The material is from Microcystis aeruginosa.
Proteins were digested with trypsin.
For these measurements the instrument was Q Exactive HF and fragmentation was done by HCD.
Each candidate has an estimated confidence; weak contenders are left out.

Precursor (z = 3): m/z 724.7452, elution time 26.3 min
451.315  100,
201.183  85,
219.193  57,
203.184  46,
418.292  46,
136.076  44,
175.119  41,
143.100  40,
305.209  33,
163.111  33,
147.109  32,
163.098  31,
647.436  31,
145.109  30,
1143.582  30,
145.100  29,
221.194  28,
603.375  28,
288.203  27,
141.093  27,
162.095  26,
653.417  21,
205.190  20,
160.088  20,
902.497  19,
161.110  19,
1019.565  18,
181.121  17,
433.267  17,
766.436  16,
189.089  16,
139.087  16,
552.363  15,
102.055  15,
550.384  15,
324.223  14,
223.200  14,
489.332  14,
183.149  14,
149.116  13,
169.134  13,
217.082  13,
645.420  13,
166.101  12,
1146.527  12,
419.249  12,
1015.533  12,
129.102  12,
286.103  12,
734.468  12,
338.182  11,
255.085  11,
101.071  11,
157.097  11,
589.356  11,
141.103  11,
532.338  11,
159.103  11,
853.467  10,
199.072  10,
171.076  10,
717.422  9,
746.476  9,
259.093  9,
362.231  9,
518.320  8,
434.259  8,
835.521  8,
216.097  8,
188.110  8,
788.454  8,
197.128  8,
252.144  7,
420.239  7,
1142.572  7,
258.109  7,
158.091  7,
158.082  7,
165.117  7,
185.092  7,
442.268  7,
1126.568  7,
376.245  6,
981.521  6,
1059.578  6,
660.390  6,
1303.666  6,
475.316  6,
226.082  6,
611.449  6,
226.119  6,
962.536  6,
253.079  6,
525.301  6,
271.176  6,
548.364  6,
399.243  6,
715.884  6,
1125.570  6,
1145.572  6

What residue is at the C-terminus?
Lysine, symbol K.

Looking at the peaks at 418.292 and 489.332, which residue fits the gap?
It works out to 71.040, which fits alanine (A) (residue mass 71.037).

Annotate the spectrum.
y1 +K[+304.2054] at 451.32; y2 +V at 550.38; y3 +P at 647.44; y3^2 at 324.22; y4 +S at 734.47; y5 +T at 835.52; b1 +[+304.2054]-I at 418.29; b2 +A at 489.33; b3 +N at 603.38; b4 +Y at 766.44; b5 +S at 853.47; b6 +Q at 981.52; imm Q at 101.07; imm E at 102.06; imm Y at 136.08; cleaved tag at 305.21

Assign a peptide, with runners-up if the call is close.
[+304.2054]-IANYSQENLTSPVK[+304.2054]
Conf.: 99%
Could also be: none